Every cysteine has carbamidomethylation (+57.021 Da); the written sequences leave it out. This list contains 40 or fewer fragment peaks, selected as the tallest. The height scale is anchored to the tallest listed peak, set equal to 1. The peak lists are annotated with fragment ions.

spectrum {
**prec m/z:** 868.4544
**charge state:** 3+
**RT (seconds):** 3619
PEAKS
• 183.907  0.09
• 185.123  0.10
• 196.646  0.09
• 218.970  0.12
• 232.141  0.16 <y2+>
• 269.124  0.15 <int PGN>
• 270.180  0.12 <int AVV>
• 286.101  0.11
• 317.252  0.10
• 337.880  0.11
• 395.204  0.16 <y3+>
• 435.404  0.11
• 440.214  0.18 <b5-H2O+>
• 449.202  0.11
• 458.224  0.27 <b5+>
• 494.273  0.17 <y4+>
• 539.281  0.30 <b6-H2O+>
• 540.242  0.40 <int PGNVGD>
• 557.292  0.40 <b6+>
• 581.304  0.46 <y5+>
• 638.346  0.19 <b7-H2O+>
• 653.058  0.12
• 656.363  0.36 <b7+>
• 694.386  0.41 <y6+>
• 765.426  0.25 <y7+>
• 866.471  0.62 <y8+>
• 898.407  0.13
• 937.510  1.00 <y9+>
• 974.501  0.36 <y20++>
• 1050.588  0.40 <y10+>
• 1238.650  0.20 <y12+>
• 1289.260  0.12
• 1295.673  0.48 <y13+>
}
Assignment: EGTAVVVPGNVGDIGGMIATALSVYGR
Estimated confidence: high
Mods: none
Mass error: -0.4 ppm
Bonds covered: 14 of 26
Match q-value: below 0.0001
Protein's organism: Chaetomium thermophilum

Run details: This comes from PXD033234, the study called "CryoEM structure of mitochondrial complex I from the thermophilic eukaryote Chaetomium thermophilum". The sample comes from Thermochaetoides thermophila. Mitochondrial complex I was purified from the thermophilic fungus Chaetomium thermophilum for a cryo-EM structure study. A single proteomic run checks the protein composition of the purified complex. Proteins were subjected to digestion with trypsin. Measured on Orbitrap Fusion Lumos (HCD).